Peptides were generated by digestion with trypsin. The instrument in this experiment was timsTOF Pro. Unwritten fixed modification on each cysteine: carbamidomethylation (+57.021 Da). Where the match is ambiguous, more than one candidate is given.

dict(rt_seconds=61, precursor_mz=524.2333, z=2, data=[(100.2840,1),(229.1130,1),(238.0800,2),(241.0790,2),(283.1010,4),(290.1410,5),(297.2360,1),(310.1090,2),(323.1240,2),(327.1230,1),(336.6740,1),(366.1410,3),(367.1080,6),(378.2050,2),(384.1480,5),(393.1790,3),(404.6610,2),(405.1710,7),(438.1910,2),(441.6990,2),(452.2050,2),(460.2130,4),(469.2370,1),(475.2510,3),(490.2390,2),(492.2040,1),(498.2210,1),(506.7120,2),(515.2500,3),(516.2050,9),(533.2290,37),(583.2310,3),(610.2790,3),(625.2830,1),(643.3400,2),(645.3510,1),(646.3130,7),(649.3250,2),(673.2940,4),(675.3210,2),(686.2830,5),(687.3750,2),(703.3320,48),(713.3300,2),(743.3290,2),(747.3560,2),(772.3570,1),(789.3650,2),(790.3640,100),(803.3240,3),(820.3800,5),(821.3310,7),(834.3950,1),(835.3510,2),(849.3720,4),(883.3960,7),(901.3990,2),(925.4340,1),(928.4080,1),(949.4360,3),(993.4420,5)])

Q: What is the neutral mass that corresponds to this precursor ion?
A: 1046.452 Da [(m/z − 1.00728) × 2].

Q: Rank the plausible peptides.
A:
1) EQSGLQDDR, 0.99

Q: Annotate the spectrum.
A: 241.0790 -> b2-17, 290.1410 -> y2, 384.1480 -> b4-18, 405.1710 -> y3, 498.2210 -> b5-17, 515.2500 -> b5, 516.2050 -> y4-17, 533.2290 -> y4, 646.3130 -> y5, 703.3320 -> y6, 772.3570 -> y7-18, 790.3640 -> y7, 901.3990 -> y8-17

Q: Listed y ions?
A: y2, y3, y4, y5, y6 and y7.

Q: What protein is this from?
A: Septin-type G domain-containing protein (PDIGIT_LOCUS3122, A0A9W4U9E9), residues 361 to 369.